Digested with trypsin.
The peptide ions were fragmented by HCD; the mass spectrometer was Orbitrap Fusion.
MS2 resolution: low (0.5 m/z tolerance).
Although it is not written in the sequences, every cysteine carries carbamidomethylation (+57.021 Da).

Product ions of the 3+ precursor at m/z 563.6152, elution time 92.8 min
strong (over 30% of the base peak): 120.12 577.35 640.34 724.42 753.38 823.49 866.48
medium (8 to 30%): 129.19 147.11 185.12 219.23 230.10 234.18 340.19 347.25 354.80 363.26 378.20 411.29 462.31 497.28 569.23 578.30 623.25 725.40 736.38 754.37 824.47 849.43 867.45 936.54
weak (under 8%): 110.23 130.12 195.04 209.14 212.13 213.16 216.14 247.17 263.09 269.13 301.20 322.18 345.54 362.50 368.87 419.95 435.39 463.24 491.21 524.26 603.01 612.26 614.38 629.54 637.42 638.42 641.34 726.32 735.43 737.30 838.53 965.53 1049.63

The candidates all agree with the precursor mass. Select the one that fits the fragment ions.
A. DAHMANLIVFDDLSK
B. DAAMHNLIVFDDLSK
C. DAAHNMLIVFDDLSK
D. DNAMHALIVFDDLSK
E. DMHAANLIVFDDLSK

The peptide is DNAMHALIVFDDLSK (D). The matched b and y ions number 15 for A, 15 for B, 15 for C, 19 for D and 16 for E.

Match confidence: near certain
Ion assignments: imm(H) = 110.23; imm(F) = 120.12; y1-H2O = 129.19; y1 = 147.11; b2-H2O = 212.13; b2-NH3 = 213.16; y2-H2O = 216.14; b2 = 230.10; y2 = 234.18; b3 = 301.20; y3 = 347.25; y4 = 462.31; y4 M+1 = 463.24; b5 = 569.23; y5 = 577.35; y5 M+1 = 578.30; a6 = 612.26; b11(2+) = 614.38; b6-NH3 = 623.25; y11(2+) = 629.54; b6 = 640.34; b6 M+1 = 641.34; y6 = 724.42; y6 M+1 = 725.40; b7-H2O = 735.43; b7-NH3 = 736.38; b7-NH3 M+1 = 737.30; b7 = 753.38; b7 M+1 = 754.37; y7 = 823.49; y7 M+1 = 824.47; b8-NH3 = 849.43; b8 = 866.48; b8 M+1 = 867.45; y8 = 936.54; b9 = 965.53; y9 = 1049.63